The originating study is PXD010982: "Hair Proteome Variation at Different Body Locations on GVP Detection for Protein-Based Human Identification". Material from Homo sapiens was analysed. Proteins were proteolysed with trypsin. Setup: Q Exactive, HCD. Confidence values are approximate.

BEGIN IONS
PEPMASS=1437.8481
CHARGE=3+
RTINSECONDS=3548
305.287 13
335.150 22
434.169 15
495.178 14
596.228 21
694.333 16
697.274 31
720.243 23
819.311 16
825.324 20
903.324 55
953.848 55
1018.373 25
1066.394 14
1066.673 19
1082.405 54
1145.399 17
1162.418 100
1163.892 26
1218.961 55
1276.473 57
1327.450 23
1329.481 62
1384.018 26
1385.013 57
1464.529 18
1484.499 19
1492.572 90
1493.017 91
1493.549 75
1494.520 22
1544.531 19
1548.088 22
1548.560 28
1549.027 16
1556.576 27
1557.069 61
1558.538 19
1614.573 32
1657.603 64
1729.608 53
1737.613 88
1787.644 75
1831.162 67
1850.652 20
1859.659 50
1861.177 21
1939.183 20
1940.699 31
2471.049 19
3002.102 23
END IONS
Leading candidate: VSSC(cam)C(cam)GSVC(cam)SDQGC(cam)SQ(deam)DLC(cam)QETC(cam)C(cam)RPSC(cam)C(cam)QTTC(cam)C(cam)R - 85% / VSSC(cam)C(cam)GSVC(cam)SDQ(deam)GC(cam)SQDLC(cam)QETC(cam)C(cam)RPSC(cam)C(cam)QTTC(cam)C(cam)R - 5%
The fragments leave the site open.
Elemental formula: C155H255N55O67S11; Theoretical neutral mass: 4310.5165 Da; Matched intensity: 64%; Cleavages seen: 23 of 34; Protein's organism: Homo sapiens; Order taken from the database: V1-C4, V8-S10, S15-Q16, C23-R25, P26-S27, C34-R35
Peak assignments under the best match: y(2) (335.150) | b(4) (434.169) | y(3) (495.178) | y(4) (596.228) | y(5) (697.274) | b(7)-H2O (720.243) | b(8)-H2O (819.311) | y(6) (825.324) | y(13)++ (903.324) | y(14)++ (953.848) | y(15)++ (1018.373) | b(10)-H2O (1066.394) | y(16)++ (1082.405) | y(8) (1145.399) | y(17)++ (1162.418) | y(18)++ (1218.961) | y(19)++ (1276.473) | b(12) (1327.450) | y(10) (1329.481) | y(22)++ (1464.529) | y(23)-NH3++ (1484.499) | y(23)++ (1493.017) | b(14) (1544.531) | y(24)-NH3++ (1548.560) | y(24)++ (1557.069) | y(25)++ (1614.573) | y(27)-NH3++ (1729.608) | y(28)++ (1787.644) | y(29)++ (1831.162) | y(30)-H2O++ (1850.652) | y(30)++ (1859.659)